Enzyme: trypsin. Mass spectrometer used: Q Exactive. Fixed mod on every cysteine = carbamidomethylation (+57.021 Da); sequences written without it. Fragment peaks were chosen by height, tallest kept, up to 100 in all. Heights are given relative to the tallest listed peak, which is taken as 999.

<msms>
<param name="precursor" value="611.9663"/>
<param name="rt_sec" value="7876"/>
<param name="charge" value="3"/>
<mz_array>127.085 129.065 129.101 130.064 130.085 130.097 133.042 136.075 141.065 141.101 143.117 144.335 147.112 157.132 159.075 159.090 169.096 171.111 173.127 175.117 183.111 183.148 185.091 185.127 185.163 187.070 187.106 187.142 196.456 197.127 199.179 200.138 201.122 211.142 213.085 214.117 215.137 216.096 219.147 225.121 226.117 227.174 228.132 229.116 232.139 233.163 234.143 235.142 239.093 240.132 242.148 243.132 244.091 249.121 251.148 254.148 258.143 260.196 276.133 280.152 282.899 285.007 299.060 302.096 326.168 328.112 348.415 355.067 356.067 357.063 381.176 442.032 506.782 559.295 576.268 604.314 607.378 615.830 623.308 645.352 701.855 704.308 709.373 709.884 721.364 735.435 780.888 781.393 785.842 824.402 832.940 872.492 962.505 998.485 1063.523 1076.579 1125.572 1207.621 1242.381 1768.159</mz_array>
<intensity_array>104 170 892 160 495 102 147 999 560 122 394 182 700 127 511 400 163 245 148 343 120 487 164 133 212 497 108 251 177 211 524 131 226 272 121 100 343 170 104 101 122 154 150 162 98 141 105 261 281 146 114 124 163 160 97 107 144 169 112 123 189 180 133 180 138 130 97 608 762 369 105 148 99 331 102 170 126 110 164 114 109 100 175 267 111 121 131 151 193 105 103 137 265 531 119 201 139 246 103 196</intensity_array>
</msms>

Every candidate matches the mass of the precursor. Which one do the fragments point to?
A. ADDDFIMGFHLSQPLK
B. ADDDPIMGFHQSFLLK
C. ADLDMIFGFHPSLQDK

ADDDPIMGFHQSFLLK, candidate B. b and y ion matches: 6 for A, 12 for B and 3 for C.

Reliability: 99%
Identified fragments:
y(1)-H2O: 129.101
y(1)-NH3: 130.085
y(1): 147.112
a(2): 159.075
b(2): 187.070
y(3)^2: 187.142
y(2): 260.196
b(3): 302.096
y(10)^2: 604.314
y(5): 607.378
y(6): 735.435
y(14)^2: 824.402
y(7): 872.492
y(9): 1076.579
y(10): 1207.621